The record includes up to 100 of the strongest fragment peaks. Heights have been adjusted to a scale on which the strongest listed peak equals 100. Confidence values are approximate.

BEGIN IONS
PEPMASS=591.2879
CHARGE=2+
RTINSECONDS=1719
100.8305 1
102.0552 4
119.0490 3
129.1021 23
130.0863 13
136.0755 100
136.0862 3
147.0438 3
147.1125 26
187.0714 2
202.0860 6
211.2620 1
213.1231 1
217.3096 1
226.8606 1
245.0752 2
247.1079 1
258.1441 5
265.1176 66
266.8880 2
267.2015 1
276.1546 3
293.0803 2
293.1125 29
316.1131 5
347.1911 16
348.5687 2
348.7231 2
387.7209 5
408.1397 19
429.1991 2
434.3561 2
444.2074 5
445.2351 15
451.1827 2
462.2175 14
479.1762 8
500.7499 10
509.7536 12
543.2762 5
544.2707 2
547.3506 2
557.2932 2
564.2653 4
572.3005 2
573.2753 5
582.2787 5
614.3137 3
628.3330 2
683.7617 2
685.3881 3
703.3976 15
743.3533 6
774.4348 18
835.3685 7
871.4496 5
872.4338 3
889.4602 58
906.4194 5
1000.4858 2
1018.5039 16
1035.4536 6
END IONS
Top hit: YEDALKDAEK 99%
Modified residues: none
Precursor error: +0.1 ppm
Explained intensity: 88%
Backbone bonds with an ion: 8 of 9
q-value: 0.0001
Species: Marchantia polymorpha
Measured neutral mass: 1180.561 Da
Peaks accounted for: 102.0552 imm E; 129.1021 y1-H2O; 130.0863 y1-NH3; 136.0755 imm Y; 147.1125 y1; 187.0714 int. DA; 245.0752 int. ED; 258.1441 y2-H2O; 265.1176 a2; 276.1546 y2; 293.1125 b2; 316.1131 int. EDA; 347.1911 y3; 387.7209 y7(2+); 408.1397 b3; 429.1991 int. EDAL; 444.2074 y4-H2O; 445.2351 y8(2+); 451.1827 a4; 462.2175 y4; 479.1762 b4; 500.7499 y9-H2O(2+); 509.7536 y9(2+); 572.3005 y5-H2O; 582.2787 parent-H2O(2+); 685.3881 y6-H2O; 703.3976 y6; 774.4348 y7; 871.4496 y8-H2O; 872.4338 y8-NH3; 889.4602 y8; 906.4194 b8; 1000.4858 y9-H2O; 1018.5039 y9; 1035.4536 b9

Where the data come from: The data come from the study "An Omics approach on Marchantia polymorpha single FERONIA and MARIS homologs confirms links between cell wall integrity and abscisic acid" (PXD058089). The material is from Marchantia polymorpha. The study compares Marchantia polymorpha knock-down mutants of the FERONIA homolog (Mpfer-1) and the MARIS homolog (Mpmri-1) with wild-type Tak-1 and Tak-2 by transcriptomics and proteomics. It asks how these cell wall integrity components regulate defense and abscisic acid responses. Sample details: run type: fraction series; material: thallus with rhizoids; pooled conditions: Tak-1, Tak-2, Mpfer-1, Mpmri-1; extract: strong cation exchange fractionation; fraction: SCX fraction 6. The digestion used trypsin. Spectra were recorded on Q Exactive Plus using HCD fragmentation.